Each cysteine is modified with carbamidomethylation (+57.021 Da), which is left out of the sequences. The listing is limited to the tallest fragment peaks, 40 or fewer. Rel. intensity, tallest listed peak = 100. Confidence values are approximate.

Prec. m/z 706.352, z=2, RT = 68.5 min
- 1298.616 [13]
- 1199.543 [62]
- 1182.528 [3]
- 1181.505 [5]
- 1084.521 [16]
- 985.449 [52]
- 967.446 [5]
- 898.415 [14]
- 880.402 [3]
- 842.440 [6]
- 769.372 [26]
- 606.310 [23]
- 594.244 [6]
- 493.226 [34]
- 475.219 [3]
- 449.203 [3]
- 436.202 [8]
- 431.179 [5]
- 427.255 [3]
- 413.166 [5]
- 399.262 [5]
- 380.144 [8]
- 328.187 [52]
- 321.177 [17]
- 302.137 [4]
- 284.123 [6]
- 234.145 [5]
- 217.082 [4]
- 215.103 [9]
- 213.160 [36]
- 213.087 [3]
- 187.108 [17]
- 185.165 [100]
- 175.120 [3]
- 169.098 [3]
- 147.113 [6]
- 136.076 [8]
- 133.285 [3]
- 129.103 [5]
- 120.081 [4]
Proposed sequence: IVDVSEYLGDSSK 99%
PTMs: none | Chemical formula: C61H98N14O24 | Theoretical neutral mass: 1410.6878 Da | Backbone bonds with an ion: 12 of 12 | Neutral mass: 1410.689 Da | Residues whose order the peaks leave open: none
Fragment annotation:
185.165	a2
1199.543	y11
985.449	y9
328.187	b3
213.160	b2
493.226	y5
769.372	y7
606.310	y6
187.108	internal-VS
321.177	y3
1084.521	y10
898.415	y8
1298.616	y12
215.103	internal-VD
136.076	Imm-Y
436.202	y4
380.144	internal-SEY
147.113	y1
284.123	internal-DVS-H2O
431.179	internal-DVSE
399.262	a4
129.103	y1-H2O
234.145	y2
967.446	y9-H2O
217.082	internal-SE
302.137	internal-DVS
449.203	internal-YLGD
475.219	y5-H2O
880.402	y8-H2O
1182.528	y11-NH3
427.255	b4
169.098	internal-VS-H2O

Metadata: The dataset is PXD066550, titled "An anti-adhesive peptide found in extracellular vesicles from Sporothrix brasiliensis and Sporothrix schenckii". Sample from Sporothrix sp. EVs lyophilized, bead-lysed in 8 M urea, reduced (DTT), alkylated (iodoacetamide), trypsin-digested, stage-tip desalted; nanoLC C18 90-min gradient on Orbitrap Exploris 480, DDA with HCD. Proteolysis: trypsin. The fragmentation method was HCD, and the measurements were made on Orbitrap Exploris 480.